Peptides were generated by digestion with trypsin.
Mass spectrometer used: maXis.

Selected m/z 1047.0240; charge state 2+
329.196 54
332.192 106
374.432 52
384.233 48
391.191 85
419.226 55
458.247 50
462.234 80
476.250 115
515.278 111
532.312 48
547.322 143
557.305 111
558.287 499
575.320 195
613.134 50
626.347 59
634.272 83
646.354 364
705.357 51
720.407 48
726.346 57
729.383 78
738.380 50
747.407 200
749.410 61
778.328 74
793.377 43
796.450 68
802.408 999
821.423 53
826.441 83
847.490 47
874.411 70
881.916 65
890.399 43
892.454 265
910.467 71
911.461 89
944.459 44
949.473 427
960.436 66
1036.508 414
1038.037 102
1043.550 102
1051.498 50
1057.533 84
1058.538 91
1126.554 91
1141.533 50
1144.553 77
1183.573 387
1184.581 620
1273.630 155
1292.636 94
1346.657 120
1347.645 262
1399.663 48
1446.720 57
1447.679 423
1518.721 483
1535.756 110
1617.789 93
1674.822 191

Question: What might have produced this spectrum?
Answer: AIFSGVATYFSFPFPENAK
ID confidence: almost certain

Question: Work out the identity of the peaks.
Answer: 332.192 b3, 419.226 b4, 476.250 b5, 547.322 a6, 557.305 b6-H2O, 558.287 y5, 575.320 b6, 646.354 b7, 705.357 y6, 729.383 b8-H2O, 747.407 b8, 802.408 y7, 892.454 b9-H2O, 910.467 b9, 949.473 y8, 1036.508 y9, 1057.533 b10, 1058.538 b10 iso1, 1126.554 b11-H2O, 1144.553 b11, 1183.573 y10, 1273.630 b12-H2O, 1346.657 y11, 1447.679 y12, 1518.721 y13, 1535.756 b14, 1617.789 y14, 1674.822 y15

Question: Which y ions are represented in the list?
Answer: y5, y6, y7, y8, y9, y10, y11, y12, y13, y14 and y15.

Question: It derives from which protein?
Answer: L-galactono-1,4-lactone dehydrogenase, mitochondrial (GLDH, Q9SU56), residues 75 to 93.